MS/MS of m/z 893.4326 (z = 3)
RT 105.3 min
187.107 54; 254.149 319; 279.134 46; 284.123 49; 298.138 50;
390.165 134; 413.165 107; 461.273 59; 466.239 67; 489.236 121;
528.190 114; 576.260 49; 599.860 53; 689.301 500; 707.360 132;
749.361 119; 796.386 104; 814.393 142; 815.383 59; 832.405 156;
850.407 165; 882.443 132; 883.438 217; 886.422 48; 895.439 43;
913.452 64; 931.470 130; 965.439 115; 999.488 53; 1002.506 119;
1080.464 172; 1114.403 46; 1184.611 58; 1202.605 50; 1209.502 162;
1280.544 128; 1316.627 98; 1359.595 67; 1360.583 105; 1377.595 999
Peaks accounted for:
461.273,y4
749.361,y6 +C(pam)N
850.407,y7 +T
965.439,y8 +D
1080.464,y9 +D
1209.502,y10 +E
1280.544,y11 +A
1377.595,y12 +P
689.301,y12++
187.107,b2 +VS
832.405,b8
931.470,b9 +V
1002.506,b10 +A
1359.595,y12-H2O
1360.583,y12-NH3
814.393,b8-H2O
815.383,b8-NH3
913.452,b9-H2O
1184.611,b12-H2O
298.138,internal PAE
413.165,internal PAED
528.190,internal PAEDD
Peptide call: VSTTENSLVALSVPAEDDTC(pam)NSQVK [70%]
Neutral mass: 2677.276 Da

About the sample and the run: Sampled organism(s): Mus musculus. Sample conditions: strain: Pkd1 flox/flox; Pax8rtTA; TetOCre; material: primary kidney cell culture; extract: anti-Anks3 immunoprecipitate, 75 kDa gel band. Digestion was done with trypsin. The mass spectrometer used for acquisition was Q Exactive Plus.